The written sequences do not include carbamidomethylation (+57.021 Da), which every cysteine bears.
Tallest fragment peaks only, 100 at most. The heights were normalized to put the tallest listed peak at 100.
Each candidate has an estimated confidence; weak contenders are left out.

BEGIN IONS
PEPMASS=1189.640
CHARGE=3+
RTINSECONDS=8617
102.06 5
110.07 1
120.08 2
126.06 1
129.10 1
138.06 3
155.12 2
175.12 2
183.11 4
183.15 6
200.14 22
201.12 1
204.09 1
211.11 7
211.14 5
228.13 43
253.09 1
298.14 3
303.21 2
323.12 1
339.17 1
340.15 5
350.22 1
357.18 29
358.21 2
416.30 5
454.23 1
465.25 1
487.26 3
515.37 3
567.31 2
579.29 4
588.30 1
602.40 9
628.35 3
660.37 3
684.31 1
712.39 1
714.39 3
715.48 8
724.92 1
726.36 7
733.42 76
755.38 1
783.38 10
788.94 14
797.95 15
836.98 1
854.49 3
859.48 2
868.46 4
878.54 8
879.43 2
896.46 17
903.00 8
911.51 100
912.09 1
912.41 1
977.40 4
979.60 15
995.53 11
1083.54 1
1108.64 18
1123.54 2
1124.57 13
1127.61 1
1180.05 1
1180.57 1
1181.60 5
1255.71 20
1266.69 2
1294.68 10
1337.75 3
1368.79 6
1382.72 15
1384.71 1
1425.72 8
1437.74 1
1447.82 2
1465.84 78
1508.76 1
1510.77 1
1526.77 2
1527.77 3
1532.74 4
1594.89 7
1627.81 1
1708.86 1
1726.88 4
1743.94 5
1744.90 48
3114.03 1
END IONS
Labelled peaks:
303.21  y2
416.30  y3
515.37  y4
602.40  y5
715.48  y6
878.54  y7
979.60  y8
1108.64  y9
1255.71  y10
628.35  y10++
1368.79  y11
1465.84  y12
733.42  y12++
1594.89  y13
797.95  y13++
854.49  y14++
911.51  b7
129.10  y1-H2O
200.14  y3-NH3++
1447.82  y12-H2O
788.94  y13-H2O++
903.00  y15-NH3++
183.11  int(LS-H2O)
183.15  int(PL-CO)
201.12  int(LS)
211.14  int(PL)
228.13  int(NL)
339.17  int(NLE-H2O)
357.18  int(NLE)
358.21  int(PLF)
454.23  int(NLEP)
487.26  int(EPLF)
588.30  int(PLFET)
102.06  immonium E
120.08  immonium F
Top candidate: KWNLLQQQTTTTSSKNLEPLFETYLSVLRK
P(correct): 0.90
Alternatives: none
Mods: none
Chemical formula: C161H260N42O49
Explained intensity: 68%
Bond coverage: 14 of 29
Order not fixed by the main ion series: K1-Q7, Q8-N16, R29-K30

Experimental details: In terms of species, the sample is from Homo sapiens. Saliva lysed in guanidine/TCEP/chloroacetamide, heated, sonicated, digested with LysC and trypsin, C18 Sep-Pak desalted; 2 h nano-LC on 50 cm C18 column, Q Exactive HF, positive mode, top12 DDA HCD. The sample: material: stimulated saliva; extract: LysC and trypsin digest; method: nano-LC C18 reversed phase, Q Exactive HF, top12 DDA HCD. MS/MS fragmentation: HCD.